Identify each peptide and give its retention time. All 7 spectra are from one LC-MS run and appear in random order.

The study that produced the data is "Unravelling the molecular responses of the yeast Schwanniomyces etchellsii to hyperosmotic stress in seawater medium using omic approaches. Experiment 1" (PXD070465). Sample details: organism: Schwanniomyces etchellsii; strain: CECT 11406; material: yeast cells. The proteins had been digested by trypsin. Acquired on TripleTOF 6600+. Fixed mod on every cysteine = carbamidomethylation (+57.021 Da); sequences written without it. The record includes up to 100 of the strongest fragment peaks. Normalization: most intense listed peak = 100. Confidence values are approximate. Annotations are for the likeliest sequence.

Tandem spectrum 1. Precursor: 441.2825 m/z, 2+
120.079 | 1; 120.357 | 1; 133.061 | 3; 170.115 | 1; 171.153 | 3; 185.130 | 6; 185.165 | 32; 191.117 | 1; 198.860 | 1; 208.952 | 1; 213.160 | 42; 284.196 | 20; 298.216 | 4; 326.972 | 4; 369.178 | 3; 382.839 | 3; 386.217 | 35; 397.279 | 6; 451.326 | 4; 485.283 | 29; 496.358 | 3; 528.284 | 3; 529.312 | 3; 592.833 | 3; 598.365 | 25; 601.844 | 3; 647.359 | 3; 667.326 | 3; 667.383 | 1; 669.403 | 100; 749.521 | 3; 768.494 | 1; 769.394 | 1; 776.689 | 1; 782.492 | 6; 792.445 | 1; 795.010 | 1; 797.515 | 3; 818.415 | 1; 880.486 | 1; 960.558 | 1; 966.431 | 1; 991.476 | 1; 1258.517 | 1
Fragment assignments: y3 = 386.217 | y4 = 485.283 | y5 = 598.365 | y6 = 669.403 | y7 = 782.492 | b2 = 213.160 | b3 = 284.196 | b4 = 397.279 | b5 = 496.358 | a2 = 185.165 | internal LA = 185.130
Call: VLALVPNR
Conf.: 0.99
Recorded at 17.0 min

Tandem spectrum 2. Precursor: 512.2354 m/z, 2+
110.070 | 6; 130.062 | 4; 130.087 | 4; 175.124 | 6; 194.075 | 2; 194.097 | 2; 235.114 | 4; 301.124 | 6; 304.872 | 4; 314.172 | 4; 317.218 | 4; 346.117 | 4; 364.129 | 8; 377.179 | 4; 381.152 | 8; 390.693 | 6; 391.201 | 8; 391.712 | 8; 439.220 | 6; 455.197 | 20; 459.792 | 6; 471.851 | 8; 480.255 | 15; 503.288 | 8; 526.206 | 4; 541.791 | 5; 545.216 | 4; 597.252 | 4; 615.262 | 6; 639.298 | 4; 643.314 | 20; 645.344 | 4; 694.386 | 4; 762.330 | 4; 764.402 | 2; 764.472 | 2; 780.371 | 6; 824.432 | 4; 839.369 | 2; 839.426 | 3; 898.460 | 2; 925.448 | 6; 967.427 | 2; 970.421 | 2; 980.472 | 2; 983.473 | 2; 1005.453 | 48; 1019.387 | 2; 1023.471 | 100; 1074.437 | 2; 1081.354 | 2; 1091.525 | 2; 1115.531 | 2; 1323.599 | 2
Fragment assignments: y4 = 480.255 | y5 = 643.314 | y6 = 780.371 | y6++ = 390.693 | b3 = 381.152 | b5 = 615.262 | b6 = 762.330 | b3-NH3 = 364.129 | b4-H2O = 526.206 | b5-H2O = 597.252 | p = 1023.471 | H immonium = 110.070
Call: ENHYAFSR
Conf.: 0.99
Recorded at 7.7 min

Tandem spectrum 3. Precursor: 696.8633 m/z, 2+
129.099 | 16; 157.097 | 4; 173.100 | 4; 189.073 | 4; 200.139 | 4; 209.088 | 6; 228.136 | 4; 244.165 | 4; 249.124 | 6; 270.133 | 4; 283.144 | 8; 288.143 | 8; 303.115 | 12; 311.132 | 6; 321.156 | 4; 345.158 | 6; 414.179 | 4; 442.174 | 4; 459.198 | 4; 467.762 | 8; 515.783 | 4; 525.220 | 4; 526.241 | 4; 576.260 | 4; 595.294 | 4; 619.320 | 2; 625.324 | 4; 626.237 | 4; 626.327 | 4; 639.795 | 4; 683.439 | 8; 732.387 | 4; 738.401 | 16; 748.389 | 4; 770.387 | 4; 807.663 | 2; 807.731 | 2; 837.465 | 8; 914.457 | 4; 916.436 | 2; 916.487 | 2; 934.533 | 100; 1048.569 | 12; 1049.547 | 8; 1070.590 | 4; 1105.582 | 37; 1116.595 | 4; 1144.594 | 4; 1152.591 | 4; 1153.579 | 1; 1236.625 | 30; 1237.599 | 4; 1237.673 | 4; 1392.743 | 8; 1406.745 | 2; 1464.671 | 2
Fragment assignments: y5 = 625.324 | y6 = 738.401 | y7 = 837.465 | y8 = 934.533 | y8++ = 467.762 | y9 = 1048.569 | y10 = 1105.582 | y11 = 1236.625 | b2 = 157.097 | b3 = 288.143 | b4 = 345.158 | b5 = 459.198 | y9-H2O++ = 515.783 | b5-NH3 = 442.174 | b9-NH3 = 914.457
Call: GVMGNPVLYDSLK
Conf.: 0.99
Recorded at 24.1 min

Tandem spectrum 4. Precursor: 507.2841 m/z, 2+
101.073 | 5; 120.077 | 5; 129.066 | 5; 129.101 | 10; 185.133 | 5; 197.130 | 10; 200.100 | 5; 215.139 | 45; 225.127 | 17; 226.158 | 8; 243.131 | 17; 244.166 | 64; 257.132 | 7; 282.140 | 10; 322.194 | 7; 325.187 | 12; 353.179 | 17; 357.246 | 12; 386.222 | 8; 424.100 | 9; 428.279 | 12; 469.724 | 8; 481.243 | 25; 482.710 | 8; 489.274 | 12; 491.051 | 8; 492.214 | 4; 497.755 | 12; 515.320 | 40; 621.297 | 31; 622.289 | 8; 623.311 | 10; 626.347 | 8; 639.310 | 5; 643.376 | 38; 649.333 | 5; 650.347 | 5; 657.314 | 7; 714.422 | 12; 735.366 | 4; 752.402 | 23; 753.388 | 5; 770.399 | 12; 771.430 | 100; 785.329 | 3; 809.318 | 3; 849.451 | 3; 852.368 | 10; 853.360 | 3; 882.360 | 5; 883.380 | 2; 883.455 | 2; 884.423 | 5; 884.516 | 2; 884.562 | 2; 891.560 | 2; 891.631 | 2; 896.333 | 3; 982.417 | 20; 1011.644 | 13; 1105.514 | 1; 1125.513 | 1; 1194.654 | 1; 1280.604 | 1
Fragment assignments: y2 = 244.166 | y3 = 357.246 | y4 = 428.279 | y5 = 515.320 | y6 = 643.376 | y6++ = 322.194 | y7 = 714.422 | y8 = 771.430 | y8++ = 386.222 | y9 = 884.516 | b2 = 243.131 | b7 = 657.314 | b8 = 770.399 | y1-H2O = 129.101 | y6-NH3 = 626.347 | b2-H2O = 225.127 | b3-H2O = 282.140 | b4-H2O = 353.179 | b5-H2O = 481.243 | b7-H2O = 639.310 | b8-H2O = 752.402 | b8-NH3 = 753.388 | b9-H2O = 849.451 | a2 = 215.139 | internal GA = 129.066 | internal AQ = 200.100
Call: ELGAQSALPK
Conf.: 0.90
Next best: EIGAQSALPK, probability 0.10
Leucine and isoleucine cannot be told apart here.
Recorded at 12.0 min

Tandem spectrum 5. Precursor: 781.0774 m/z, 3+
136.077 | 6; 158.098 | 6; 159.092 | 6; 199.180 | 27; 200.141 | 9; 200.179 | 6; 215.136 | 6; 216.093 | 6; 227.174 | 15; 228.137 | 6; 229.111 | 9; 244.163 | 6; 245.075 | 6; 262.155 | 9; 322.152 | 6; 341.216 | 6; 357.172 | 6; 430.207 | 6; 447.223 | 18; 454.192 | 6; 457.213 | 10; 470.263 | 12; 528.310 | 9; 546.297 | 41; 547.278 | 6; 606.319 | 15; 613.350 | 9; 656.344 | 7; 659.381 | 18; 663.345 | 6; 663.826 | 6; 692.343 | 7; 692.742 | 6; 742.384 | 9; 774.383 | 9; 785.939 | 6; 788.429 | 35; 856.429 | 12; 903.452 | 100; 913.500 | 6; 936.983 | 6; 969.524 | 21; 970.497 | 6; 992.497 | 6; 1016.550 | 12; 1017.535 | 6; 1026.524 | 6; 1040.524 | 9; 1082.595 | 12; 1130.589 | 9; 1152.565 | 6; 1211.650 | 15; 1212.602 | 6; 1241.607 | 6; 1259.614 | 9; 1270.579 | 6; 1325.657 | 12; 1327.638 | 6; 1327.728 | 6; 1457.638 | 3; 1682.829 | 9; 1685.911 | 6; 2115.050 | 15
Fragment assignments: y2 = 262.155 | y4 = 447.223 | y5 = 546.297 | y6 = 659.381 | y7 = 788.429 | y8 = 903.452 | y9 = 1016.550 | y10 = 1130.589 | y11 = 1259.614 | y15 = 1685.911 | y18 = 2115.050 | b2 = 227.174 | b3 = 341.216 | b4 = 470.263 | b5 = 656.344 | b8 = 969.524 | b9 = 1082.595 | b10 = 1211.650 | b10++ = 606.319 | b11++ = 663.345 | b14 = 1682.829 | b18++ = 1040.524 | y4-NH3 = 430.207 | y11-H2O = 1241.607 | y17-NH3++ = 992.497 | a2 = 199.180 | internal DE = 245.075 | W immonium = 159.092
Call: ILNEWKNALENIDEIVNASR
Conf.: 0.99
Recorded at 39.2 min

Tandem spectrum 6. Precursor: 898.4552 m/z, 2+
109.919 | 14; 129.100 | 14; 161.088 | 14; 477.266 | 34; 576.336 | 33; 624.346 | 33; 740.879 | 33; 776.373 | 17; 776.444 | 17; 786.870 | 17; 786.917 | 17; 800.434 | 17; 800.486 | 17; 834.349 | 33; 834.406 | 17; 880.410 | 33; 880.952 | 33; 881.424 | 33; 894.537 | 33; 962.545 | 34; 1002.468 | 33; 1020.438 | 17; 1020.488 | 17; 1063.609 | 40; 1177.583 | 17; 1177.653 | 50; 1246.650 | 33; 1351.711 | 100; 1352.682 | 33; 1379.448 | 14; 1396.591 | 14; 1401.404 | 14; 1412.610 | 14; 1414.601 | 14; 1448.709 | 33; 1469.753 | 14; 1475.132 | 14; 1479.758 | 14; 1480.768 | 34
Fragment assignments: y4 = 477.266 | y5 = 576.336 | y7 = 776.444 | y9 = 962.545 | y10 = 1063.609 | y11 = 1177.653 | y13 = 1351.711 | y14 = 1479.758 | b8 = 834.349 | y1-H2O = 129.100 | y12-H2O = 1246.650 | b10-H2O = 1002.468
Call: STQQSSNTSVSIVQTTK
Conf.: 0.99
Recorded at 11.1 min

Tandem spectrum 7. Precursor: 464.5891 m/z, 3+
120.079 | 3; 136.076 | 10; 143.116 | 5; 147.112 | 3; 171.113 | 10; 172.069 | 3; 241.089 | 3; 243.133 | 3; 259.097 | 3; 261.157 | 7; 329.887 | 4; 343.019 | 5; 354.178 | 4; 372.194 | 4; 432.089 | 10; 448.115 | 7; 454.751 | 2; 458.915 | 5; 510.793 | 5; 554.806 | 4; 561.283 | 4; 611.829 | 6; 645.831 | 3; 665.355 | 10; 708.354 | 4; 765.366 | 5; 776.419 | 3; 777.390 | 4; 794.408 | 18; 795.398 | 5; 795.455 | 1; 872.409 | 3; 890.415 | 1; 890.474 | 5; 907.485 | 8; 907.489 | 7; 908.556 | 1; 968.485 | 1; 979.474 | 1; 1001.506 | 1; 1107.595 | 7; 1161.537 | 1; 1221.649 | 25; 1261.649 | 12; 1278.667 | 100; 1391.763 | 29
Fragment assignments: y1 = 147.112 | y2 = 261.157 | y5 = 665.355 | y6 = 794.408 | y7 = 907.489 | y8++ = 510.793 | y9 = 1107.595 | y10 = 1221.649 | y11 = 1278.667 | b2 = 171.113 | b4 = 372.194 | y6-NH3 = 777.390 | y7-NH3 = 890.474 | y11-NH3 = 1261.649 | b4-H2O = 354.178 | a2 = 143.116 | p-NH3+++ = 458.915 | p = 1391.763 | internal LE = 243.133 | F immonium = 120.079
Call: LGNSLLEEFKNK
Conf.: 0.99
Recorded at 21.6 min